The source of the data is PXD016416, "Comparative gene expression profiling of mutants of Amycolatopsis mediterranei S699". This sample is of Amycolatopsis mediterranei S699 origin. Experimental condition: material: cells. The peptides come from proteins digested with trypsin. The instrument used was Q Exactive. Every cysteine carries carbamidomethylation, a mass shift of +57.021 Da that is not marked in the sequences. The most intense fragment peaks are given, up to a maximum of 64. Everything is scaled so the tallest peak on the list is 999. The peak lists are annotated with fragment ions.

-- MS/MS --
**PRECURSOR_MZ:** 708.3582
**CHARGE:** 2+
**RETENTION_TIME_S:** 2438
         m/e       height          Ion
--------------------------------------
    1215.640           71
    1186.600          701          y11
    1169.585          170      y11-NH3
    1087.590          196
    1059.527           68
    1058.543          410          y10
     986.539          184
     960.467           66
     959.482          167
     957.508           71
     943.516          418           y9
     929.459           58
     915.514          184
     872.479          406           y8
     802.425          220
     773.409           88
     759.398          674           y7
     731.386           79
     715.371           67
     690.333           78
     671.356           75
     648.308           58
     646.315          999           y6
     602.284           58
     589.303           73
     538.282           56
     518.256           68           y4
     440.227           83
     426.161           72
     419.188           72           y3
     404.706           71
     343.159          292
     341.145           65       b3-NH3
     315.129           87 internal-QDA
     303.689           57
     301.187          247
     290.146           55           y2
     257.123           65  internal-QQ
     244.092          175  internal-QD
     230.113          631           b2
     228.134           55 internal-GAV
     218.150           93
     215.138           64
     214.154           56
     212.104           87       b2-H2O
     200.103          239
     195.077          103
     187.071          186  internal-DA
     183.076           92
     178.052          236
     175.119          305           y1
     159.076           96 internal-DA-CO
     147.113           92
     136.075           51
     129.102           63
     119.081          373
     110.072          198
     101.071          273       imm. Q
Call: TQQDALLGAVEDR
Match probability: 99%
PTMs: none
Precursor mass error: -2.4 ppm
Intensity explained: 58%
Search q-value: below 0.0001
Protein: Replication-associated recombination protein A (RAM_13770, A0A9R0NV86)
Location: 143-155
Taxon: Amycolatopsis mediterranei